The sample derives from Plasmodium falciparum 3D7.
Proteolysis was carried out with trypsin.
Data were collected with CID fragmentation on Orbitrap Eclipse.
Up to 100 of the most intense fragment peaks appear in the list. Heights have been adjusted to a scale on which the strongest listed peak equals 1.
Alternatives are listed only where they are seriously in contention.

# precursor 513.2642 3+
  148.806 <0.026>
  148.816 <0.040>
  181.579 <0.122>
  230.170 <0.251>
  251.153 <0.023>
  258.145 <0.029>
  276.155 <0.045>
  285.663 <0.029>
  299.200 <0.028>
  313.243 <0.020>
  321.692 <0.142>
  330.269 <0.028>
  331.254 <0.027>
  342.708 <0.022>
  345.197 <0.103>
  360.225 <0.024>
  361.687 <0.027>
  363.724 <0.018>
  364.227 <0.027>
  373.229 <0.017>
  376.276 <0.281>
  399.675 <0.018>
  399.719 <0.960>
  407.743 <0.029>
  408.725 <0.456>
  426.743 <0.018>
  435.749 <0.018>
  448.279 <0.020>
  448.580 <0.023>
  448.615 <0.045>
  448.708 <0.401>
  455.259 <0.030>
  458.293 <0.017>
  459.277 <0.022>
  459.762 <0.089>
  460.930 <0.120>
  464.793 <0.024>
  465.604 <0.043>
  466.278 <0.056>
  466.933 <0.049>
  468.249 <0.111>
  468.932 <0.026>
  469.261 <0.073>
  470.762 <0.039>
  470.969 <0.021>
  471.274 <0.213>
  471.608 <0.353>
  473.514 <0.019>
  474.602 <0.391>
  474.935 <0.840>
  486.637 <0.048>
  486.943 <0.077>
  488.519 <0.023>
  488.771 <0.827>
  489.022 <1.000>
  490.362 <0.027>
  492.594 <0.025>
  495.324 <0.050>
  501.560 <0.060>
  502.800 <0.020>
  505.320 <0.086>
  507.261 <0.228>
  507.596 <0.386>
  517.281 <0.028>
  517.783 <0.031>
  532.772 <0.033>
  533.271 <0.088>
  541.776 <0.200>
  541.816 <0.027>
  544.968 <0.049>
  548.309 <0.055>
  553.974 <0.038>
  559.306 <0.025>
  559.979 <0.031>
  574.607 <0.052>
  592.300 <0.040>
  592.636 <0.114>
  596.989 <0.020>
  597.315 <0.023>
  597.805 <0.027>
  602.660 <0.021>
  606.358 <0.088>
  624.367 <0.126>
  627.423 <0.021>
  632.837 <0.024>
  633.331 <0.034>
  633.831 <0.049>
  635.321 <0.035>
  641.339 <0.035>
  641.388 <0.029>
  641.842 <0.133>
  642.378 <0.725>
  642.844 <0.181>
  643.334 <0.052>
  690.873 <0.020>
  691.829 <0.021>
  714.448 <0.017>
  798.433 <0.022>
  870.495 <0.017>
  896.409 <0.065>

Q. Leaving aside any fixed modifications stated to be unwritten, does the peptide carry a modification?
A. Yes, the peptide has a TMT 6/10/11-plex tag on the N-terminus, phosphorylation on S3 and a TMT 6/10/11-plex tag on K8.

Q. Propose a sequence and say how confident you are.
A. {"[TMT6plex]-DRS[Phospho]LDHEK[TMT6plex]": "99%"}

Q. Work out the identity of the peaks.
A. 230.170 -> cleaved tag, 251.153 -> b2++, 285.663 -> b3-H3PO4++, 321.692 -> y3++, 345.197 -> b1+, 376.276 -> y1+, 399.719 -> b5-H3PO4++, 426.743 -> y5-H2O++, 435.749 -> y5++, 448.708 -> b5++, 468.249 -> b6-H3PO4++, 505.320 -> y2+, 507.261 -> p-H2O+++, 507.596 -> p-H2O+++ M+1, 532.772 -> b7-H3PO4++, 548.309 -> y7-H3PO4++, 624.367 -> y3-H2O+, 642.378 -> y3+, 798.433 -> b5-H3PO4+, 870.495 -> y5+, 896.409 -> b5+